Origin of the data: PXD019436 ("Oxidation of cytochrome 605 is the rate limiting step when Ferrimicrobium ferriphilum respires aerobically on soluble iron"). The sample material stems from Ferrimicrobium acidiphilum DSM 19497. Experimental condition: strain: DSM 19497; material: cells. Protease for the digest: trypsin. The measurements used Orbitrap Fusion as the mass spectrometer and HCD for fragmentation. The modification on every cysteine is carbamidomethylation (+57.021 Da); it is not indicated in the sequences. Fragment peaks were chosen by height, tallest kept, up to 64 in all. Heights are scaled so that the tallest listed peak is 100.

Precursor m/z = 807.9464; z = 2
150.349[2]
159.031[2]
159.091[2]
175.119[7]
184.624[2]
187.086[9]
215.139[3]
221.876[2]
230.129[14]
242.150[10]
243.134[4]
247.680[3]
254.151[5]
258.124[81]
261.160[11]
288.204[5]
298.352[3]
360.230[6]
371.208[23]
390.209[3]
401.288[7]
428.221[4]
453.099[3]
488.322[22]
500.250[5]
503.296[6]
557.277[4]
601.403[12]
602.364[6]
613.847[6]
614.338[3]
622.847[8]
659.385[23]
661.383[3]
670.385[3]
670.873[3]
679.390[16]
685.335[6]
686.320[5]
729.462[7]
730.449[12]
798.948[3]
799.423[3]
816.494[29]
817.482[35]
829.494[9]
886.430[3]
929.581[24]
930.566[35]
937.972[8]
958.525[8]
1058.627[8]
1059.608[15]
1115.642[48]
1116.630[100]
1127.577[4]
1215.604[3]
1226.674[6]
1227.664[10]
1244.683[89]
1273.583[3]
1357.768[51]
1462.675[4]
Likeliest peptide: AWLQ(+0.98)GELSQISLLR
Probability: 0.98
Runners-up: none close
Formula: C73H119N19O22; Calculated mass: 1613.8777 Da; Mass error: +0.3 ppm; Intensity explained: 61%; Bond coverage: 12 of 13; Species: Ferrimicrobium acidiphilum; Precursor neutral mass: 1613.878 Da; Order not fixed by the main ion series: A1-W2
Peaks accounted for:
159.09,W immonium
175.12,y1
215.14,int LQ(+0.98)-CO
230.13,a2
242.15,int QI
243.13,int LQ(+0.98)
258.12,b2
288.20,y2
371.21,b3
401.29,y3
488.32,y4
500.25,b4
557.28,b5
601.40,y5
613.85,y11-H2O^2
614.34,y11-NH3^2
622.85,y11^2
670.39,y12-H2O^2
670.87,y12-NH3^2
679.39,y12^2
686.32,b6
729.46,y6
798.95,parent-H2O^2
816.49,y7
886.43,b8
929.58,y8
1058.63,y9
1115.64,y10
1127.58,b10
1226.67,y11-H2O
1227.66,y11-NH3
1244.68,y11
1357.77,y12